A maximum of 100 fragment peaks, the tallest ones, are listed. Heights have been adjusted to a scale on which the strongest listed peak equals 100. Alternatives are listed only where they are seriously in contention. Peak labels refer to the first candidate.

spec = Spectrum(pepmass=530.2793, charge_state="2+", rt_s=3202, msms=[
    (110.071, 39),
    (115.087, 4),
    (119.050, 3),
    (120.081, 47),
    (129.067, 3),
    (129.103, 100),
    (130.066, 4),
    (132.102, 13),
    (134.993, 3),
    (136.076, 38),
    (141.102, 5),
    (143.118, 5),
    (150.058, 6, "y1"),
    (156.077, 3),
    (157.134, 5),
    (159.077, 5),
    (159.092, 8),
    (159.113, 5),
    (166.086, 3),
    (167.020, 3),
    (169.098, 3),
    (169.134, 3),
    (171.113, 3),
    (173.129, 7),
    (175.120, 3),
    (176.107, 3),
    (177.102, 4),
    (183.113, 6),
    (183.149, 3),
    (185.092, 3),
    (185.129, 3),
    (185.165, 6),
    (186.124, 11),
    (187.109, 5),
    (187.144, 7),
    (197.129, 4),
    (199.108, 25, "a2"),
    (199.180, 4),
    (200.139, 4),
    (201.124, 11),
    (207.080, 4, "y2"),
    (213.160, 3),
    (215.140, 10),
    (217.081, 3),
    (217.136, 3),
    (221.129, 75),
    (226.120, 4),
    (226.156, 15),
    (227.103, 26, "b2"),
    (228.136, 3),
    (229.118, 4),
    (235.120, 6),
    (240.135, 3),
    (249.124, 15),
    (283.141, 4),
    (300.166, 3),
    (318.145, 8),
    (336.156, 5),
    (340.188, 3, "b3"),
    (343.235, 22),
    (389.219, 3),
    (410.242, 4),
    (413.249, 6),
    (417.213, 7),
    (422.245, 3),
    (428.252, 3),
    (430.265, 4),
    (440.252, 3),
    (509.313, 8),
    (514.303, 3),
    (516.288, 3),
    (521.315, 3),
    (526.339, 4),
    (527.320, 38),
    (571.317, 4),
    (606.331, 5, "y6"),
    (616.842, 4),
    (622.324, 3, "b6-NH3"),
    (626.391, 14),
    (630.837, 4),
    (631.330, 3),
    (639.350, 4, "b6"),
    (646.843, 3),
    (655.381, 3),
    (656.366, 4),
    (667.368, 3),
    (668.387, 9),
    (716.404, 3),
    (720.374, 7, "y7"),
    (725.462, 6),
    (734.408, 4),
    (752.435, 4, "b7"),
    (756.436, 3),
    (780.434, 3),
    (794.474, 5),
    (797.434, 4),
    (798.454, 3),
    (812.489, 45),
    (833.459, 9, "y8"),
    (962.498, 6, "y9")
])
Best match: PELNGKLTGM, probability 90%
Mods: none; Formula: C45H78N12O15S; Precursor mass error: +1.0 ppm; Backbone bonds with an ion: 8 of 9; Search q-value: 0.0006; Measured neutral mass: 1058.544 Da; Order taken from the database: G5-K6
Probable co-eluting peptide: TFSVVPSPKV/2 at m/z 530.81, with b2 249.124, b3 336.156, y3 343.235, y4 430.265, y5 527.320, y6 626.391, y7 725.462, y8 812.489

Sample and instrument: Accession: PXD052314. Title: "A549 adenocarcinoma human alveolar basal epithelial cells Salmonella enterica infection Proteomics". Organisms in this study: Escherichia coli and Homo sapiens. Experimental condition: strain: A549; material: cells. The peptides were not produced by a protease digestion step. MS instrument: Orbitrap Exploris 480 | fragmentation: HCD.